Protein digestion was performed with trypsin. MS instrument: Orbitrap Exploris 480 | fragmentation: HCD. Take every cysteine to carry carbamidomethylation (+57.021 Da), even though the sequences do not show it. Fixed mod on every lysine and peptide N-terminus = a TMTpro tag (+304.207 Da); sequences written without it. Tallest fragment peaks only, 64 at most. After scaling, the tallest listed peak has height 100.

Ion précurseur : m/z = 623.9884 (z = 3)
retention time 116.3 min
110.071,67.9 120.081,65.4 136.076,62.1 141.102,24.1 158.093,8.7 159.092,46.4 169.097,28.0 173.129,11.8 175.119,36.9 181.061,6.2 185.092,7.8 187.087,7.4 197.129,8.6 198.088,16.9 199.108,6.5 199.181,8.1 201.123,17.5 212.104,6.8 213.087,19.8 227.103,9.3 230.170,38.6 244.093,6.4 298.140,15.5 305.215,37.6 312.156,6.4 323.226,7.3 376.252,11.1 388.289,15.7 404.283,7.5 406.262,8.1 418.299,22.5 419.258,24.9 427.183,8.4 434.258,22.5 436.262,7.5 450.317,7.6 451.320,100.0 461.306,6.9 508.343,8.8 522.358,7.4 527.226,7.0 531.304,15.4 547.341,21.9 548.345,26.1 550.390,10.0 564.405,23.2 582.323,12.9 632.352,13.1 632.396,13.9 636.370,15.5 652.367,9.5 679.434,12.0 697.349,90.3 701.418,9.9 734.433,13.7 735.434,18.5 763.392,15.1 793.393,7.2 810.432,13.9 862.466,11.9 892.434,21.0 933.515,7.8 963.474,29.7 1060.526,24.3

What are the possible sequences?
NYDIPAEMTGLWR
Posterior probability: 99%

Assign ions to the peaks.
m/z 697.349: b3
m/z 136.076: Y immonium
m/z 159.092: W immonium
m/z 305.215: intact tag
m/z 175.119: y1
m/z 963.474: y8
m/z 419.258: b1
m/z 1060.526: y9
m/z 892.434: y7
m/z 298.140: int PAE
m/z 531.304: y4
m/z 763.392: y6
m/z 810.432: b4
m/z 632.352: y5
m/z 582.323: b2
m/z 158.093: y1-NH3

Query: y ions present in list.
y1, y4, y5, y6, y7, y8 and y9.

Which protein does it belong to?
Chloride intracellular channel protein 5 (CLIC5, Q9NZA1), residues 363 to 375.

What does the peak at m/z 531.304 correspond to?
That peak, m/z 531.304, is y4: the last 4 residues (GLWR), charge 1+.

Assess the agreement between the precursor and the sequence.
The deviation from the calculated m/z of 623.9878 is +1.0 ppm.